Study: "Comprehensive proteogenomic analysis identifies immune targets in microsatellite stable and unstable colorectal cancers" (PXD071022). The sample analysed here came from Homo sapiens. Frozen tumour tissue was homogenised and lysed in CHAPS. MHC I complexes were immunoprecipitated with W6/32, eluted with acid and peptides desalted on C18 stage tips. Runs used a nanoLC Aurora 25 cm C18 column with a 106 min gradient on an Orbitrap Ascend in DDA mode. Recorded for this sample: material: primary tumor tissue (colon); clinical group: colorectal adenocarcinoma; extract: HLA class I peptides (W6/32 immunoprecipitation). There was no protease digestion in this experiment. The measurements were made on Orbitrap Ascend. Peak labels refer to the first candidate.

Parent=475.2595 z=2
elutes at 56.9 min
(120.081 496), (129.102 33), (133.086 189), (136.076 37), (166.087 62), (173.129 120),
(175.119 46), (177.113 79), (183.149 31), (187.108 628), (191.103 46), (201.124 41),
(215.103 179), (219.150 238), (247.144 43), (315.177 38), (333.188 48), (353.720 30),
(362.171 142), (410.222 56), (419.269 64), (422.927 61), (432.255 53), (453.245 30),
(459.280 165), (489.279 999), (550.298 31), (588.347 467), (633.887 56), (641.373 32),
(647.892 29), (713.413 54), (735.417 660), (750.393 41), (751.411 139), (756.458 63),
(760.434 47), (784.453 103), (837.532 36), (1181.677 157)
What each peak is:
immonium F: 120.081
y1: 175.119
a2: 187.108
b2: 215.103
int(VF-CO): 219.150
int(VF): 247.144
y3-H2O: 315.177
y3: 333.188
b3: 362.171
y4: 432.255
y5: 489.279
y6: 588.347
y7: 735.417
Plausible peptides:
1. DVFVGVSAR (0.99)
Modified residues: none; Theoretical neutral mass: 948.5029 Da; Error: +1.6 ppm; Explained intensity: 69%; Bond coverage: 6 of 8; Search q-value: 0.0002; Protein match: Beta-1,3-galactosyltransferase 4 (B3GALT4, O96024); Location: 291-299; Species: Homo sapiens; Residues the ladder does not order: D1-V2, S7-A8